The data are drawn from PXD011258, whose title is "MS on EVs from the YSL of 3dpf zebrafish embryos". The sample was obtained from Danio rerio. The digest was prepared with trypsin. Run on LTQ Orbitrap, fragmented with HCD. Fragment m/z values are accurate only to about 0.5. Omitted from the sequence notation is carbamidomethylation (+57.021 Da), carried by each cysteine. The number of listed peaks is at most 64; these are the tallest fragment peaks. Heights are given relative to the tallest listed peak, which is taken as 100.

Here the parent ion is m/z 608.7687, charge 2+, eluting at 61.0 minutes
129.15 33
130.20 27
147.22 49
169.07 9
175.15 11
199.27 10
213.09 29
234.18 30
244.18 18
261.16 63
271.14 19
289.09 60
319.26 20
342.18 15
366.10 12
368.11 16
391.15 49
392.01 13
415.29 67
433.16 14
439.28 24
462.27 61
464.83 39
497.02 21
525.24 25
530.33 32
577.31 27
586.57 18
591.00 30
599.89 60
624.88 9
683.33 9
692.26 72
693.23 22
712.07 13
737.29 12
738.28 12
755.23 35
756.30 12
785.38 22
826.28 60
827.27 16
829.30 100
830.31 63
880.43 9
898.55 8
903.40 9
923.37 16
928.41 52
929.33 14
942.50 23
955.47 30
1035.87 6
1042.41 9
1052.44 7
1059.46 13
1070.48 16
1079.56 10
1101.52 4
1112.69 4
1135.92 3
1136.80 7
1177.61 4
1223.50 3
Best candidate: (+42.01)-DMVHDDAPFK, 55%
Precursor neutral mass: 1215.523 Da
Explained peaks: y1-H2O 129.15, y1 147.22, a2 261.16, b2-H2O 271.14, b2 289.09, y3 391.15, y3 isotope 392.01, y7++ 415.29, y4 462.27, y8++ 464.83, b4 525.24, y9++ 530.33, y5 577.31, parent-H2O++ 599.89, y6 692.26, y6 isotope 693.23, b6-H2O 737.29, b6 755.23, b6 isotope 756.30, b7 826.28, b7 isotope 827.27, y7 829.30, y7 isotope 830.31, b8 923.37, y8 928.41, y8 isotope 929.33, y9-NH3 or a9 1042.41, b9-H2O 1052.44, y9 1059.46, b9 1070.48